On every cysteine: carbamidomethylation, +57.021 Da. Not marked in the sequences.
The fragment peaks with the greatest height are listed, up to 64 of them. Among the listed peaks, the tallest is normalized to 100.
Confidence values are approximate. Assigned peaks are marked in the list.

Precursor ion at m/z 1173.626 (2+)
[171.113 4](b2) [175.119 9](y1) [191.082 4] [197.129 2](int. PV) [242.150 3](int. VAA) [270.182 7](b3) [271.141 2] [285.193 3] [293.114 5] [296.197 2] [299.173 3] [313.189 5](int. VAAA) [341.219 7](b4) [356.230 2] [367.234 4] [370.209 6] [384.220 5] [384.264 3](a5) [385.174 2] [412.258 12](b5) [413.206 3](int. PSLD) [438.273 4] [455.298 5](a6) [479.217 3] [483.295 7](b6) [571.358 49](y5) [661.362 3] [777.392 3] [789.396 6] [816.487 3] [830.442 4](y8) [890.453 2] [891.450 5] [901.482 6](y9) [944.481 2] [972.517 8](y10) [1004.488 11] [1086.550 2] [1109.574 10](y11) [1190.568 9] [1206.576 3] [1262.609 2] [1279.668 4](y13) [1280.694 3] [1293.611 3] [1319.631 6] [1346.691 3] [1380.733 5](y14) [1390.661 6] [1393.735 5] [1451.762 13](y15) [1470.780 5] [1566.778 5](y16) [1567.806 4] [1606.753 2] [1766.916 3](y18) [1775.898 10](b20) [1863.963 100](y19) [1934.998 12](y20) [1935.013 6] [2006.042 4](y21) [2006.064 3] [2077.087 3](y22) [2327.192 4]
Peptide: GIVAAAPSLDATGIHAASGDPVSLR (confidence 0.99)
Formula: C101H168N30O34; Calculated mass: 2345.2339 Da; Backbone bonds with an ion: 16 of 24; From protein: DinB superfamily protein (SRIMR7_28640, A0ABY3Z8K3); Protein positions: 123-147; Species: Streptomyces rimosus; Neutral mass: 2345.237 Da

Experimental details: Taxon: Streptomyces rimosus subsp. rimosus. Recorded for this sample: material: cells. Proteolysis was carried out with trypsin. Data were collected on Q Exactive HF. Fragment peaks have been charge-reduced to 1+ wherever their charge could be determined.